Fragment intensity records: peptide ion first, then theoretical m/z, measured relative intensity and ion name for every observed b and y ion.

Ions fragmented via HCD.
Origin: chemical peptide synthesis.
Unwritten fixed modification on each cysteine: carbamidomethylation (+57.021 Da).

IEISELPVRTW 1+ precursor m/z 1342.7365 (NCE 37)
1. 243.134/1000 [b2]
2. 306.145/158 [y2]
3. 356.218/329 [b3]
4. 443.250/307 [b4]
5. 462.246/156 [y3]
6. 572.293/326 [b5]
7. 658.367/479 [y5]
8. 685.377/130 [b6]
9. 771.451/814 [y6]
10. 987.526/75 [y8]
11. 1037.599/260 [b9]
12. 1100.610/498 [y9]
13. 1138.647/101 [b10]

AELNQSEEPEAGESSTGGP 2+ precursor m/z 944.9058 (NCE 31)
1. 116.071/1000 [y1]
2. 173.092/826 [y2]
3. 201.087/351 [b2]
4. 230.114/264 [y3]
5. 314.171/132 [b3]
6. 331.161/229 [y4]
7. 418.193/87 [y5]
8. 428.214/149 [b4]
9. 505.225/132 [y6]
10. 556.273/225 [b5]
11. 643.305/85 [b6]
12. 691.289/136 [y8]
13. 762.326/142 [y9]
14. 772.347/96 [b7]
15. 891.369/49 [y10]
16. 901.390/239 [b8]
17. 988.422/835 [y11]
18. 1117.464/33 [y12]
19. 1127.485/53 [b10]
20. 1198.522/80 [b11]
21. 1333.539/33 [y14]
22. 1384.586/27 [b13]

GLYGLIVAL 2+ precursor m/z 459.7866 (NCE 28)
1. 132.102/458 [y1]
2. 171.113/662 [b2]
3. 203.139/53 [y2]
4. 391.198/66 [b4]
5. 504.282/485 [b5]
6. 617.366/510 [b6]
7. 748.460/1000 [y7]
8. 787.471/213 [b8]

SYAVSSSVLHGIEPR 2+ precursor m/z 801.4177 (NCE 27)
1. 251.103/300 [b2]
2. 272.172/696 [y2]
3. 322.140/899 [b3]
4. 401.214/223 [y3]
5. 421.208/329 [b4]
6. 514.298/145 [y4]
7. 547.801/115 [y10^2]
8. 571.320/490 [y5]
9. 591.317/178 [y11^2]
10. 640.852/354 [y12^2]
11. 676.370/269 [y13^2]
12. 708.379/777 [y6]
13. 821.463/570 [y7]
14. 920.531/228 [y8]
15. 1007.563/401 [y9]
16. 1031.516/288 [b10]
17. 1094.595/344 [y10]
18. 1181.627/1000 [y11]
19. 1201.621/180 [b12]
20. 1280.696/205 [y12]
21. 1330.664/327 [b13]

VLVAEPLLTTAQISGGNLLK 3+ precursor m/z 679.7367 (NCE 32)
1. 147.113/166 [y1]
2. 187.144/119 [y3^2]
3. 213.160/1000 [b2]
4. 244.166/38 [y4^2]
5. 260.197/107 [y2]
6. 312.228/115 [b3]
7. 373.281/25 [y3]
8. 383.265/40 [b4]
9. 512.308/43 [b5]
10. 544.345/29 [y5]
11. 601.367/177 [y6]
12. 688.399/564 [y7]
13. 722.445/23 [b7]
14. 763.451/16 [y15^2]
15. 801.483/269 [y8]
16. 929.541/144 [y9]
17. 1000.579/125 [y10]
18. 1101.626/26 [y11]
19. 1202.674/25 [y12]
20. 1315.758/23 [y13]

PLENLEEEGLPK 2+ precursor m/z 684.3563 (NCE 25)
1. 147.113/45 [y1]
2. 211.144/289 [b2]
3. 244.166/1000 [y2]
4. 340.187/173 [b3]
5. 357.250/31 [y3]
6. 401.203/4 [y7^2]
7. 414.271/85 [y4]
8. 454.230/93 [b4]
9. 543.314/54 [y5]
10. 567.314/106 [b5]
11. 579.288/13 [y10^2]
12. 635.830/25 [y11^2]
13. 672.356/79 [y6]
14. 696.356/66 [b6]
15. 801.399/201 [y7]
16. 825.399/48 [b7]
17. 914.483/75 [y8]
18. 954.441/47 [b8]
19. 1011.463/124 [b9]
20. 1028.526/202 [y9]
21. 1124.547/266 [b10]
22. 1157.568/405 [y10]
23. 1221.600/6 [b11]
24. 1270.652/115 [y11]

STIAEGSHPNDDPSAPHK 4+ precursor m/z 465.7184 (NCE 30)
1. 147.113/156 [y1]
2. 189.087/742 [b2]
3. 191.116/42 [y3^2]
4. 270.150/23 [y5^2]
5. 302.171/82 [b3]
6. 318.677/1000 [y6^2]
7. 373.208/49 [b4]
8. 376.190/39 [y7^2]
9. 381.224/782 [y3]
10. 452.262/199 [y4]
11. 453.541/33 [y13^3]
12. 520.234/174 [y15^3]
13. 539.294/356 [y5]
14. 607.781/159 [y11^2]
15. 636.346/973 [y6]
16. 679.808/807 [y13^2]
17. 744.329/588 [y14^2]
18. 751.373/79 [y7]
19. 779.848/931 [y15^2]
20. 980.443/58 [y9]
21. 1077.496/352 [y10]

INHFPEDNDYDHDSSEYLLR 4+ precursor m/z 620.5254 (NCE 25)
1. 175.119/120 [y1]
2. 282.679/369 [y4^2]
3. 288.203/534 [y2]
4. 365.193/260 [b3]
5. 369.682/277 [b6^2]
6. 401.287/779 [y3]
7. 427.196/299 [b7^2]
8. 512.262/622 [b4]
9. 541.731/96 [b9^2]
10. 542.906/91 [y13^3]
11. 560.275/263 [y9^2]
12. 564.350/733 [y4]
13. 617.789/106 [y10^2]
14. 656.613/396 [y16^3]
15. 693.393/245 [y5]
16. 699.320/943 [y11^2]
17. 738.357/226 [b6]
18. 756.834/674 [y12^2]
19. 789.337/435 [y19^3]
20. 813.855/754 [y13^2]
21. 853.384/118 [b7]
22. 871.369/1000 [y14^2]
23. 893.851/369 [b15^2]
24. 935.890/96 [y15^2]
25. 958.372/790 [b16^2]
26. 982.484/99 [y8]
27. 984.416/102 [y16^2]
28. 1039.904/260 [b17^2]

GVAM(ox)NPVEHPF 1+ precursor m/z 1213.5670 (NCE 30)
1. 263.139/377 [y2]
2. 400.198/522 [y3]
3. 489.213/171 [b5]
4. 529.241/299 [y4]
5. 586.265/97 [b6]
6. 725.362/609 [y6]
7. 814.376/230 [b8]
8. 951.435/1000 [b9]

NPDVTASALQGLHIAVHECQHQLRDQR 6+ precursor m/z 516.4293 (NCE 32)
1. 175.119/276 [y1]
2. 212.103/278 [b2]
3. 303.178/1000 [y2]
4. 327.130/56 [b3]
5. 408.228/49 [y6^2]
6. 426.198/256 [b4]
7. 476.757/63 [y7^2]
8. 502.904/158 [y11^3]
9. 527.246/223 [b5]
10. 535.927/73 [y12^3]
11. 540.786/61 [y8^2]
12. 559.606/132 [y13^3]
13. 597.301/189 [y14^3]
14. 620.802/177 [y9^2]
15. 642.987/305 [y15^3]
16. 652.833/87 [b13^2]
17. 685.315/328 [b7]
18. 685.323/328 [y10^2]
19. 699.689/627 [y17^3]
20. 742.375/143 [y18^3]
21. 753.853/176 [y11^2]
22. 780.070/141 [y19^3]
23. 803.387/161 [y12^2]
24. 838.905/368 [y13^2]
25. 895.447/166 [y14^2]
26. 963.977/99 [y15^2]

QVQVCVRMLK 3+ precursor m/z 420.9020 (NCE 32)
1. 147.113/1000 [y1]
2. 228.134/287 [b2]
3. 260.197/236 [y2]
4. 274.173/45 [y4^2]
5. 323.707/108 [y5^2]
6. 356.193/24 [b3]
7. 391.237/75 [y3]
8. 403.722/915 [y6^2]
9. 435.734/58 [b7^2]
10. 453.257/603 [y7^2]
11. 517.286/243 [y8^2]
12. 547.338/290 [y4]
13. 557.797/229 [b9^2]
14. 566.820/52 [y9^2]
15. 646.407/411 [y5]
16. 806.438/912 [y6]
17. 905.506/310 [y7]
18. 1033.565/33 [y8]

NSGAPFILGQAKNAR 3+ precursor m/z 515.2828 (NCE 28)
1. 175.119/12 [y1]
2. 202.082/169 [b2]
3. 246.156/7 [y2]
4. 259.104/136 [b3]
5. 280.169/3 [y5^2]
6. 330.141/64 [b4]
7. 360.199/19 [y3]
8. 372.709/30 [y7^2]
9. 429.251/74 [y8^2]
10. 485.793/97 [y9^2]
11. 488.294/23 [y4]
12. 559.327/127 [y10^2]
13. 559.331/127 [y5]
14. 607.854/1000 [y11^2]
15. 643.372/88 [y12^2]
16. 671.883/359 [y13^2]
17. 687.390/29 [y6]
18. 715.399/121 [y14^2]
19. 744.411/170 [y7]
20. 857.495/121 [y8]
21. 970.579/35 [y9]
22. 1117.648/14 [y10]
23. 1214.700/4 [y11]